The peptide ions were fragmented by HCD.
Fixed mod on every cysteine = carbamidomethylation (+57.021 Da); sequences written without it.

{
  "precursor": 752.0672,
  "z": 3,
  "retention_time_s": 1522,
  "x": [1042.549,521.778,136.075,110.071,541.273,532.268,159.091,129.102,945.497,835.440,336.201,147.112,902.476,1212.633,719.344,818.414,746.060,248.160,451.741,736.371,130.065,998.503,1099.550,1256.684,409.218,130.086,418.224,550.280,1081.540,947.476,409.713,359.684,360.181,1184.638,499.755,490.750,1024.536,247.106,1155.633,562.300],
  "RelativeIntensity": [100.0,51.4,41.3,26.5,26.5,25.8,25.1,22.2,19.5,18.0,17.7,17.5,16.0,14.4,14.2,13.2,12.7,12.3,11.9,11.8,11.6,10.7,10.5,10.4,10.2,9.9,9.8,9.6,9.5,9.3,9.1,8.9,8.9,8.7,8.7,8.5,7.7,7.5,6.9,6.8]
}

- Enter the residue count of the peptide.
  Peptide length = 19 residues.

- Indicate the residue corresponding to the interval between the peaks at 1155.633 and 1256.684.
  The spacing comes out at 101.051. That corresponds to threonine (T), residue mass 101.048.

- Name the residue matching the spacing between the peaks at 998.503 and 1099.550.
  The residue mass of threonine (T) is 101.048, which matches the gap of 101.047.

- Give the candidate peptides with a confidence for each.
  QPREPQVYTLPPSRDELTK (prob. 99%)

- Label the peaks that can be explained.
  147.112 is y1 +K; 248.160 is y2 +T; 945.497 is y8; 1042.549 is y9 +P; 521.778 is y9++; 1155.633 is y10 +L; 1256.684 is y11 +T; 736.371 is b6; 835.440 is b7 +V; 418.224 is b7++; 998.503 is b8 +Y; 499.755 is b8++; 1099.550 is b9 +T; 550.280 is b9++; 1212.633 is b10 +L; 947.476 is b16++; 129.102 is y1-H2O; 130.086 is y1-NH3; 1024.536 is y9-H2O; 719.344 is b6-NH3; 359.684 is b6-H2O++; 818.414 is b7-NH3; 409.218 is b7-H2O++; 409.713 is b7-NH3++; 490.750 is b8-H2O++; 1081.540 is b9-H2O; 541.273 is b9-H2O++; 1184.638 is a10; 746.060 is precursor-H2O+++; 136.075 is immonium Y

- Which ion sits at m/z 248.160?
  That peak, m/z 248.160, is y2: the last 2 residues (TK), charge 1+.

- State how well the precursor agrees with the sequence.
  The computed m/z is 752.0657; the error is therefore +2.0 ppm.

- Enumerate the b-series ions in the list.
  b6, b7, b8, b9, b10 and b16.

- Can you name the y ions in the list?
  y1, y2, y8, y9, y10 and y11.